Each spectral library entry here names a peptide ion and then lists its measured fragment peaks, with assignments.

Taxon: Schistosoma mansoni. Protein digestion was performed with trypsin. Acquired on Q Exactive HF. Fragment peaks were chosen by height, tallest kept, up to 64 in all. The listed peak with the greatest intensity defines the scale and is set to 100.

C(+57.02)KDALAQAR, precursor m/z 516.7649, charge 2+
[79.848,2], [84.045,1] imm Q-NH3, [84.081,18] imm K-NH3, [86.097,2] imm L/I, [91.864,1], [99.738,2], [110.071,5], [112.596,3]
[128.110,2], [129.102,43], [133.043,8] a1, [147.112,2], [159.718,1], [175.119,8] y1, [176.963,1], [183.203,1]
[198.450,1], [198.461,9], [225.919,1], [236.875,1], [271.122,10] b2-H2O, [272.106,4] b2-NH3, [274.281,1], [289.133,4] b2
[300.156,3] int. DAL, [303.388,2], [333.283,1], [338.089,2], [343.162,2], [356.104,1], [371.194,2] int. DALA, [371.720,1]
[393.343,2], [400.908,3], [400.942,4], [400.974,3], [401.022,2], [401.121,2], [404.159,3] b3, [426.433,2]
[428.225,2] y4-NH3, [445.251,17] y4, [489.374,2], [489.885,2], [507.262,2], [558.335,16] y5, [560.459,2], [629.372,43] y6
[683.013,2], [744.398,100] y7, [926.647,3], [958.950,3]
Assignment confidence: 99%